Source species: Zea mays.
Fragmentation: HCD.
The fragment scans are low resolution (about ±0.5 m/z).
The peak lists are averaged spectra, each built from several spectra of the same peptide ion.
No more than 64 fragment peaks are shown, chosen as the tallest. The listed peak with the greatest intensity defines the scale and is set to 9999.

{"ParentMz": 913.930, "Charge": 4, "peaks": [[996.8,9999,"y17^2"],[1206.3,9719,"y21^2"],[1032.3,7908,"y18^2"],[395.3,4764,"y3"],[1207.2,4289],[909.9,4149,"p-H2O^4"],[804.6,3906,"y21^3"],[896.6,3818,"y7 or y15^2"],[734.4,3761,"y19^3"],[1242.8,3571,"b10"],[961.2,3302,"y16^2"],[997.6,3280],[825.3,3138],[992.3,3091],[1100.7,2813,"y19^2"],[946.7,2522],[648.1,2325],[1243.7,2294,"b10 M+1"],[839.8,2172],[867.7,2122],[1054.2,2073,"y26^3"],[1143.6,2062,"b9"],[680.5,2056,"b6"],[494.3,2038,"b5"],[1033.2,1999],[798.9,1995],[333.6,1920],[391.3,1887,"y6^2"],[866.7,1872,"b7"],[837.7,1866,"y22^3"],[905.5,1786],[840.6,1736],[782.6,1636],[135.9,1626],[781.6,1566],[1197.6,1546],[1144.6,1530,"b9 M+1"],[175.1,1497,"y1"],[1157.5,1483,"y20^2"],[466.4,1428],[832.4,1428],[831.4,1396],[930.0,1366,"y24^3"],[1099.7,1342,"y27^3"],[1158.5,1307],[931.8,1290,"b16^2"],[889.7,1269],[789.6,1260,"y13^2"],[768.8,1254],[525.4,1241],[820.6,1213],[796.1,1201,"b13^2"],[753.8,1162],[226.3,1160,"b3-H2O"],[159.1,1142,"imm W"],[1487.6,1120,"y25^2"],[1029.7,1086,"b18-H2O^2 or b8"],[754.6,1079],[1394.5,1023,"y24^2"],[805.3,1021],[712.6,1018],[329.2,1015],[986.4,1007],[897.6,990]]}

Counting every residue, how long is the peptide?
31 amino acid residues.

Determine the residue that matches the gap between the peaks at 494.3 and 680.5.
The step is 186.2; tryptophan (W) has residue mass 186.1 and matches it.

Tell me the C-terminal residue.
R, that is, arginine.

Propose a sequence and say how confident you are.
VSGIHWWYNVPNHAAELTAGYYNLDDRDGYR 99%

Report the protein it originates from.
Beta-amylase (BMY1, P55005), residues 294 to 324.